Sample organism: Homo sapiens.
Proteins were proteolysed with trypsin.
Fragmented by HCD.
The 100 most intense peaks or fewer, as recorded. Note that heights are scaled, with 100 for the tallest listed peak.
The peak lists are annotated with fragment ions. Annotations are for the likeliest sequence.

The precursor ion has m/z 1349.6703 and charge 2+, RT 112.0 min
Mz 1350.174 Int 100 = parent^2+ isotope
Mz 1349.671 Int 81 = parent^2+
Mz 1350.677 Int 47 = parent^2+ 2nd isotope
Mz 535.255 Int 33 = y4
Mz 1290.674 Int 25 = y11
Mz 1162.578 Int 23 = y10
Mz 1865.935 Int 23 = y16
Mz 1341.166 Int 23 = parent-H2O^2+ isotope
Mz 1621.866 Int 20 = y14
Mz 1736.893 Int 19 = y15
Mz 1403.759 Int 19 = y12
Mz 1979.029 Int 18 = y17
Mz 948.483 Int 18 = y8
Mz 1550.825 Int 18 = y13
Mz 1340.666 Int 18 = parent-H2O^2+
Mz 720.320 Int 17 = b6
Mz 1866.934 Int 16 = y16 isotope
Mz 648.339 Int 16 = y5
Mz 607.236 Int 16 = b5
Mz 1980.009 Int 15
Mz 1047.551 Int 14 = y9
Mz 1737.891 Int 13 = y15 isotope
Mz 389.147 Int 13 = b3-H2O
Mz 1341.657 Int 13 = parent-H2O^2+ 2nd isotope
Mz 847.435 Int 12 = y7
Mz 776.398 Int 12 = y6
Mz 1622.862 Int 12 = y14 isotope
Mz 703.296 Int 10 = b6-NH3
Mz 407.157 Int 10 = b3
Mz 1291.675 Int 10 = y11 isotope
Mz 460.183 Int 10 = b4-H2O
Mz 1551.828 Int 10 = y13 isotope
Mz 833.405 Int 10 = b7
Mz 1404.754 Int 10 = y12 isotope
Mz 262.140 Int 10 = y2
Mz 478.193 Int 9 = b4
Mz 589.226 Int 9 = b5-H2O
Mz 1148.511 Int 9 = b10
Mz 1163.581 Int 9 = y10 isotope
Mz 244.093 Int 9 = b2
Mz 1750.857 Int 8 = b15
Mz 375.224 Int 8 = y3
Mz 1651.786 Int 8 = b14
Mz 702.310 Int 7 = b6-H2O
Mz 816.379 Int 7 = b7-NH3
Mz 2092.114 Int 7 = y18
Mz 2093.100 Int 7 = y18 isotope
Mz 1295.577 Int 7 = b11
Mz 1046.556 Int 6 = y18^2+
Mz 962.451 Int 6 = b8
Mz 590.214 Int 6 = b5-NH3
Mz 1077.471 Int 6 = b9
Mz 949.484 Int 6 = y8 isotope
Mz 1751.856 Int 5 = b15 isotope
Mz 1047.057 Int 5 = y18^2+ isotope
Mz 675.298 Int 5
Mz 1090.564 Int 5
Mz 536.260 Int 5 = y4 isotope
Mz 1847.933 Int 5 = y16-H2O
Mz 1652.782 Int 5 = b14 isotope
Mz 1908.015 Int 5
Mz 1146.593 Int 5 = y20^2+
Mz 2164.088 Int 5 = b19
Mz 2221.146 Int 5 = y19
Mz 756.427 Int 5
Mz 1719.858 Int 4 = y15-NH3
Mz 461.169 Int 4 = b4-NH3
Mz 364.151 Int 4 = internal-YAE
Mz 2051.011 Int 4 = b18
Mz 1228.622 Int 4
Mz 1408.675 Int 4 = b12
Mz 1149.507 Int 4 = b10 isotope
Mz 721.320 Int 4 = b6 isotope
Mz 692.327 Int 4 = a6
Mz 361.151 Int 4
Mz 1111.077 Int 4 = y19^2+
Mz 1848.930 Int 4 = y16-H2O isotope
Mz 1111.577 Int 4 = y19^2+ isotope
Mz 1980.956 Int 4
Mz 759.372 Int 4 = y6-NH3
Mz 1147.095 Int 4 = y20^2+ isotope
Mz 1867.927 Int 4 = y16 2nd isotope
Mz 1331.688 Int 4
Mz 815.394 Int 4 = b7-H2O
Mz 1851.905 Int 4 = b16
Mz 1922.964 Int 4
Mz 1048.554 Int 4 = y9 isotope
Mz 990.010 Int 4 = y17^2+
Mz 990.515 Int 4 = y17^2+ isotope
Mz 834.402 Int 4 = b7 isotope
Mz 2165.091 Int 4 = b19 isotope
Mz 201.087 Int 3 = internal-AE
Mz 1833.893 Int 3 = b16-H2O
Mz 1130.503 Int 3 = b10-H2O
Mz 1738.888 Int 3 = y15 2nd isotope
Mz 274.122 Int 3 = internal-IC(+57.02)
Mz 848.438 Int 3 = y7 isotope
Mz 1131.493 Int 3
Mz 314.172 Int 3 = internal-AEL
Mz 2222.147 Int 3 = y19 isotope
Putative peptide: ENYAELLEDAFLKN(+0.98)VTAQIC(+57.02)IDK - 0.99
Chemical formula: C119H188N28O41S; Intensity explained: 95%; Protein: Collagen alpha-1(VI) chain (COL6A1, P12109); Residues: 791-813; Organism: Homo sapiens